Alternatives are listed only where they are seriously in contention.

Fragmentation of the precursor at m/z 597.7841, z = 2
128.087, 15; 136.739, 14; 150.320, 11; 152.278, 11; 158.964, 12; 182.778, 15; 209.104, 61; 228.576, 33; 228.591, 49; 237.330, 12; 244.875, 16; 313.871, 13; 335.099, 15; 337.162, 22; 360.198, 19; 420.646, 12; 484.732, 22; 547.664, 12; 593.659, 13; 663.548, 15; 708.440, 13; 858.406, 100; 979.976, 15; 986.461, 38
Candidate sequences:
* AHQPQASDANR | very likely, 90%
Modified residues: none | Chemical formula: C47H75N19O18 | Calculated monoisotopic mass: 1193.5537 Da | Source protein: Centrosomal protein of 68 kDa (CEP68, Q76N32) | Position in protein: 78-88 | Measured neutral mass: 1193.554 Da
Annotation: 209.104 b2; 337.162 b3; 360.198 y3; 484.732 y9-H2O²⁺; 858.406 y8; 986.461 y9

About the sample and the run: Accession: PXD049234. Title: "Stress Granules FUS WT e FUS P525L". Taxon: Homo sapiens. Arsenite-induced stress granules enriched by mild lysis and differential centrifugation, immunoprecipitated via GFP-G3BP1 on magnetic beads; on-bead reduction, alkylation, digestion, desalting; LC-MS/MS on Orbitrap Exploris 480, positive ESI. Sample details: material: stress granule immunoprecipitate; genotype: FUS wild type; treatment: anti-GFP pull-down (GFP-G3BP1); stress: sodium arsenite 0.5 mM. Proteolysis: trypsin. Fragment spectra were generated by HCD and measured on Orbitrap Exploris 480.